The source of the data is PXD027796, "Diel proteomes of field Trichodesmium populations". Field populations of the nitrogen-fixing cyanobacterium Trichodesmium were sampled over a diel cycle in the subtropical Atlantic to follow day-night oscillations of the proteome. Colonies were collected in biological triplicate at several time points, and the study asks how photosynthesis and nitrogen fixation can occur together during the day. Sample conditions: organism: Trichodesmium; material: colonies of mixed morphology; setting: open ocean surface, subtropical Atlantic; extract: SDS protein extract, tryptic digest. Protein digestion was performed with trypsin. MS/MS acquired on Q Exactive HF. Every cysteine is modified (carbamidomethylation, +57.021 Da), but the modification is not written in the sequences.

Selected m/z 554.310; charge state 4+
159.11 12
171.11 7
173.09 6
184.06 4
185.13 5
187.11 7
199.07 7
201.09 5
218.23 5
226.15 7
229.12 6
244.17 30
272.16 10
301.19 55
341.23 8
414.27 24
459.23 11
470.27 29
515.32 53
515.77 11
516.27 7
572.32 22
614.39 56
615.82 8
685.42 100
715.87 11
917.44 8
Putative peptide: RALEKGM(ox)DILAESVAVTLGPK (0.99)
Theoretical neutral mass: 2213.2090 Da | Intensity explained: 94% | Observed mass: 2213.211 Da | Residues the ladder does not order: R1-L3, K5-D8, A11-S13, P20-K21
Interpreted peaks: 244.17 = y2 +PK | 301.19 = y3 +G | 414.27 = y4 +L | 515.32 = y5 +T | 614.39 = y6 +V | 685.42 = y7 +A | 341.23 = b3 +RAL | 470.27 = b4 +E | 917.44 = b8 | 459.23 = b8^2 | 515.77 = b9^2 +I | 572.32 = b10^2 +L | 715.87 = b13^2 +AES | 226.15 = y2-H2O | 159.11 = int(SV-CO) | 171.11 = int(VA) | 173.09 = int(AE-CO) | 185.13 = int(AL) | 187.11 = int(SV) | 201.09 = int(AE) | 229.12 = int(DI) | 272.16 = int(AVT)